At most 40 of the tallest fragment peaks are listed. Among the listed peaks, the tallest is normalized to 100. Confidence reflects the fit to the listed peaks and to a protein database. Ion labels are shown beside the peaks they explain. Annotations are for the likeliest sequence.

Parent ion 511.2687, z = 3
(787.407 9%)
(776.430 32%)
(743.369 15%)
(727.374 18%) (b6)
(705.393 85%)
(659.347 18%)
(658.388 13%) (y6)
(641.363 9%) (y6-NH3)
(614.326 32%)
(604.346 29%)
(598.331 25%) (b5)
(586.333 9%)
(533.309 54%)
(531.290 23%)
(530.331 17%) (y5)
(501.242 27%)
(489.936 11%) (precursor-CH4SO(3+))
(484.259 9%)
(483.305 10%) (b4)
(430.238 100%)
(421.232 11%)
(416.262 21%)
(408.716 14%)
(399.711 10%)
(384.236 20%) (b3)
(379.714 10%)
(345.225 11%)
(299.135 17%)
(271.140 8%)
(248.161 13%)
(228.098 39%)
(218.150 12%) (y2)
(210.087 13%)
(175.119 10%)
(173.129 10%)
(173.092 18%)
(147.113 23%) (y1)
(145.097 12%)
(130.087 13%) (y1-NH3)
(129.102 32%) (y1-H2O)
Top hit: RVQVDEM[+15.9949]QAQLAK
Confidence: 99%
Mods: oxidation on M7
Theoretical neutral mass: 1530.7824 Da
Mass error: +1.2 ppm
Share of listed intensity explained: 24%
Neutral mass: 1530.784 Da

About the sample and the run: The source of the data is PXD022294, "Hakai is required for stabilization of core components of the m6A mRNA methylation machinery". The sample was obtained from Drosophila melanogaster. Sample conditions: strain: S2R+; material: cells; genotype: control knockdown (lacZ dsRNA). The proteins were cleaved with trypsin. Fragmentation was carried out by HCD, with Q Exactive Plus as the instrument.